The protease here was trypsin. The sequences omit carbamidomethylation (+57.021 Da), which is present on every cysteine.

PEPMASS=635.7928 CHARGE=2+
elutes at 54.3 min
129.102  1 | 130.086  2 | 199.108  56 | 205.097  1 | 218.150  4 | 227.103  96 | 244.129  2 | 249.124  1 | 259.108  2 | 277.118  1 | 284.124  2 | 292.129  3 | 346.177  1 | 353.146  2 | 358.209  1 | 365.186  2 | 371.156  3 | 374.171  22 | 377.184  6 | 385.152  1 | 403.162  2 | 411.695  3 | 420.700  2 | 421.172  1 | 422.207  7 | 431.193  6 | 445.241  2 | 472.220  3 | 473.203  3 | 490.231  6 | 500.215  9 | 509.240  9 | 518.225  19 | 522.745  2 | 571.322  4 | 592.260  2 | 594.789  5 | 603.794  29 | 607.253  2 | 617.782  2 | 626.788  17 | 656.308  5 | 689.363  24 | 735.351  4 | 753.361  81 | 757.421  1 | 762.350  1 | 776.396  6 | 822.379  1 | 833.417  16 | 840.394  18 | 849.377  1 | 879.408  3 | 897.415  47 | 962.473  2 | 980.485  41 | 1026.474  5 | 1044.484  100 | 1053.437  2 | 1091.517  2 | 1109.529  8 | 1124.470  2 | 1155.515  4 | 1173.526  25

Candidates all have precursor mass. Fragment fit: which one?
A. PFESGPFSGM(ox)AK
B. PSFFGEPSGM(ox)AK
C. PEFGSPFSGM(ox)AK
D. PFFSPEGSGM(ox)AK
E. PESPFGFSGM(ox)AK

Selected: C, PEFGSPFSGM(ox)AK. Matched b and y ion counts: 16 for A, 9 for B, 21 for C, 10 for D and 13 for E.

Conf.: firm
Identified fragments: y1-H2O 129.102 | y1-NH3 130.086 | a2 199.108 | int(FG) 205.097 | y2 218.150 | b2 227.103 | int(EF-CO) 249.124 | int(EF-H2O) 259.108 | int(EF) 277.118 | int(FGS) 292.129 | a3 346.177 | y4-CH4SO 358.209 | y3 365.186 | b3 374.171 | y7 2+ 377.184 | y8-H2O 2+ 411.695 | y8 2+ 420.700 | int(EFGS) 421.172 | y4 422.207 | b4 431.193 | y5-CH4SO 445.241 | a5 490.231 | b5-H2O 500.215 | y5 509.240 | b5 518.225 | y10 2+ 522.745 | parent-CH4SO 2+ 603.794 | int(PFSGM(ox)A) 607.253 | parent-H2O 2+ 626.788 | y6 656.308 | y7-CH4SO 689.363 | y7-H2O 735.351 | y7 753.361 | b7 762.350 | y8-CH4SO 776.396 | y8-H2O 822.379 | y9-CH4SO 833.417 | y8 840.394 | b8 849.377 | y9-H2O 879.408 | y9 897.415 | y10-CH4SO 980.485 | y10-H2O 1026.474 | y10 1044.484 | b10 1053.437 | y11-CH4SO 1109.529 | b11 1124.470 | y11-H2O 1155.515 | y11 1173.526